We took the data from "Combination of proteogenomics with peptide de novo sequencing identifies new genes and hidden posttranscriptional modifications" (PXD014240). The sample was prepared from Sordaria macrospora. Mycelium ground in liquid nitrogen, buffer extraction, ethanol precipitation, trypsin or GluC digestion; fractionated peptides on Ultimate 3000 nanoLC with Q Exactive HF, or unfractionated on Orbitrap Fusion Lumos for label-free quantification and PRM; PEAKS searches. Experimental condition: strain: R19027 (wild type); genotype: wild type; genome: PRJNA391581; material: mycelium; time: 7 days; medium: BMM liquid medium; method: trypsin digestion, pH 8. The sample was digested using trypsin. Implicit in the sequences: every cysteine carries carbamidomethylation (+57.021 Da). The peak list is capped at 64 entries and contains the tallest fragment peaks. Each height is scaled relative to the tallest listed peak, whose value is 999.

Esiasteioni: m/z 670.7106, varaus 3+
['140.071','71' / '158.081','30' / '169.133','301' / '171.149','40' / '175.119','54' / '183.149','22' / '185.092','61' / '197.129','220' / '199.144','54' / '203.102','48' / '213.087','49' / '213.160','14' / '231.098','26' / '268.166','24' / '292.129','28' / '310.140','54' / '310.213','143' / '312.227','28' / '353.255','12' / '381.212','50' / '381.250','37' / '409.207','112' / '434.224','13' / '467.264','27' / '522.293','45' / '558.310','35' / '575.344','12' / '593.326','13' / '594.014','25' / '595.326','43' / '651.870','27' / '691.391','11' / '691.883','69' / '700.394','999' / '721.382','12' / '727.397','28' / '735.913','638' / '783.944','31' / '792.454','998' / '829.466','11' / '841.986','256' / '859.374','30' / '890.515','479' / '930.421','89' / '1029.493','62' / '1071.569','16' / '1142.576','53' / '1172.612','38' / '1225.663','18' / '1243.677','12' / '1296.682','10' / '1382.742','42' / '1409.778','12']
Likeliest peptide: ETPVLAPLTTQGNLPFRR
Posterior probability: 0.99
Close rivals: none
Formula: C90H148N26O26 | Calculated mass: 2009.1058 Da | Backbone bonds with an ion: 9 of 17 | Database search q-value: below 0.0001 | Protein: tRNA-dihydrouridine(47) synthase [NAD(P)(+)] (SMACR_05742, A0A8S8ZJN4) | Measured neutral mass: 2009.110 Da | Residues whose order the peaks leave open: E1-T2, T9-L14, P15-R17
Assignments: y1 at 175.119; y4 at 575.344; y10^2 at 595.326; y11^2 at 651.870; y12^2 at 700.394; y13^2 at 735.913; y14^2 at 792.454; y15^2 at 841.986; y16^2 at 890.515; y16^3 at 594.014; b2 at 231.098; y4-NH3 at 558.310; y9-NH3 at 1071.569; y10-NH3 at 1172.612; y12-NH3 at 1382.742; y12-H2O^2 at 691.391; y12-NH3^2 at 691.883; y13-NH3^2 at 727.397; y14-NH3^2 at 783.944; b2-H2O at 213.087; b3-H2O at 310.140; b4-H2O at 409.207; b5-H2O at 522.293; b6-H2O at 593.326; a2 at 203.102; PV-CO internal at 169.133; PV internal at 197.129; VL internal at 213.160; PVL internal at 310.213; PVLA internal at 381.250
Probable second peptide in the scan: VVIVAYFDATDK, 2+, precursor 670.86. Ions: b2 at 199.144; b3 at 312.227; y4 at 434.224; y8 at 930.421; y9 at 1029.493; y10 at 1142.576